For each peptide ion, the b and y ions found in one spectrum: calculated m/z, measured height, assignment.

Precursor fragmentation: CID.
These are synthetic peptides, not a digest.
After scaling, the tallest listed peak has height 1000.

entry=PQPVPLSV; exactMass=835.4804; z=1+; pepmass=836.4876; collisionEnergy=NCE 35
m/z,RelativeIntensity,annotation
323.171,30,b3
415.255,630,y4
422.240,520,b4
519.293,90,b5
611.376,1000,y6
632.377,300,b6
719.409,230,b7
739.435,20,y7

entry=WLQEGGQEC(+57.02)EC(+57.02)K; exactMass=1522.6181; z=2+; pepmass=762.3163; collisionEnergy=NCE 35
m/z,RelativeIntensity,annotation
300.171,110,b2
307.143,170,y2
427.163,20,y6 2+
428.229,160,b3
436.186,60,y3
455.673,10,y7 2+
484.184,50,y8 2+
557.272,210,b4
596.217,330,y4
612.735,510,y10 2+
614.293,70,b5
669.277,150,y11 2+
671.315,50,b6
725.259,300,y5
799.373,80,b7
853.318,100,y6
910.339,340,y7
928.416,110,b8
967.361,1000,y8
1088.447,60,b9
1096.403,840,y9
1217.489,180,b10
1224.462,480,y10
1337.546,50,y11
1377.520,80,b11

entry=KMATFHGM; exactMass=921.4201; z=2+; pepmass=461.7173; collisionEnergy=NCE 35
m/z,RelativeIntensity,annotation
150.058,10,y1
207.080,100,y2
216.617,10,b4 2+
260.143,50,b2
331.180,40,b3
332.150,20,y6 2+
344.139,210,y3
358.681,290,b6 2+
387.192,230,b7 2+
432.228,50,b4
491.207,90,y4
579.296,210,b5
592.255,180,y5
663.292,670,y6
716.355,240,b6
773.376,30,b7
794.332,1000,y7

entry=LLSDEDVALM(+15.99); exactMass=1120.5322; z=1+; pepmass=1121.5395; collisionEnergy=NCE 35
m/z,RelativeIntensity,annotation
350.174,30,y3
429.234,70,b4
449.243,50,y4
558.277,50,b5
564.270,40,y5
673.304,130,b6
693.312,20,y6
772.372,580,b7
808.339,30,y7
843.409,1000,b8
895.371,100,y8
956.494,960,b9

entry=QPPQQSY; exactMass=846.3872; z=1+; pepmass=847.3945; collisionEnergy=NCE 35
m/z,RelativeIntensity,annotation
397.172,50,y3
451.230,20,b4
579.289,60,b5
622.283,1000,y5
666.321,80,b6

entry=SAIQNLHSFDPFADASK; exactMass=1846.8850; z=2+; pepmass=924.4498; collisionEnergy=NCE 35
m/z,RelativeIntensity,annotation
305.182,50,y3
420.209,50,y4
425.701,50,y8 2+
491.246,30,y5
499.756,20,b9 2+
514.262,20,b5
611.280,30,y11 2+
627.346,80,b6
638.314,20,y6
679.330,140,b12 2+
714.849,10,b13 2+
724.844,20,y13 2+
735.367,1000,y7
764.405,180,b7
772.362,30,b14 2+
788.873,40,y14 2+
807.881,20,b15 2+
845.415,120,y15 2+
850.394,130,y8
851.437,190,b8
880.934,40,y16 2+
997.463,100,y9
998.505,120,b9
1084.495,310,y10
1113.532,810,b10
1221.553,370,y11
1334.638,70,y12
1357.654,40,b12
1428.691,70,b13
1448.680,70,y13
1543.718,110,b14
1614.755,60,b15
1701.787,30,b16

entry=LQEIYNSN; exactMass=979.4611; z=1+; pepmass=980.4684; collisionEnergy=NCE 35
m/z,RelativeIntensity,annotation
334.136,20,y3
371.193,160,b3
484.277,220,b4
497.199,290,y4
610.283,220,y5
647.340,470,b5
739.326,260,y6
761.383,450,b6
848.415,1000,b7
867.384,20,y7

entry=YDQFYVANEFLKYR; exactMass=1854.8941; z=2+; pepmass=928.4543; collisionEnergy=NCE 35
m/z,RelativeIntensity,annotation
279.098,20,b2
338.182,120,y2
407.156,90,b3
466.277,120,y3
520.780,50,y8 2+
554.225,100,b4
570.314,20,y9 2+
579.361,100,y4
651.846,50,y10 2+
717.288,90,b5
725.380,140,y11 2+
726.430,230,y5
789.409,540,y12 2+
816.356,80,b6
841.398,10,b13 2+
846.923,90,y13 2+
855.472,120,y6
887.393,50,b7
969.515,430,y7
1001.436,10,b8
1040.552,1000,y8
1130.479,50,b9
1139.621,660,y9
1277.547,30,b10
1302.684,450,y10
1390.631,40,b11
1449.753,110,y11
1518.726,20,b12
1681.790,50,b13

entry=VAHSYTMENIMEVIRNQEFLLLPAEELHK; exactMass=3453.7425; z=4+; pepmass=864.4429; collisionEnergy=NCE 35
m/z,RelativeIntensity,annotation
412.219,100,y7 2+
468.761,30,y8 2+
525.303,10,y9 2+
573.766,10,b10 2+
630.306,10,b16 3+
639.286,10,b11 2+
655.341,30,y5
672.992,30,b17 3+
703.808,20,b12 2+
716.007,270,b18 3+
719.901,10,y12 2+
726.378,30,y6
753.342,50,b13 2+
765.030,150,b19 3+
770.416,20,y19 3+
783.930,30,y13 2+
790.355,20,b7
802.724,40,b20 3+
808.110,30,y20 3+
809.884,30,b14 2+
823.431,1000,y7
840.951,40,y14 2+
846.125,70,y21 3+
887.934,80,b15 2+
889.139,40,y22 3+
910.464,20,b23 3+
919.002,30,y15 2+
919.398,20,b8
932.819,10,y23 3+
936.515,140,y8
944.956,20,b16 2+
966.502,30,y24 3+
975.544,30,y16 2+
1008.985,30,b17 2+
1020.856,20,y25 3+
1025.078,20,y17 2+
1033.441,20,b9
1049.599,100,y9
1057.867,10,b27 3+
1073.506,320,b18 2+
1089.599,40,y18 2+
1095.553,10,y27 3+
1103.553,30,b28 3+
1119.232,10,y28 3+
1147.041,490,b19 2+
1155.120,20,y19 2+
1162.683,30,y10
1203.583,410,b20 2+
1260.125,230,b21 2+
1309.751,10,y11
1316.667,80,b22 2+
1618.760,10,b14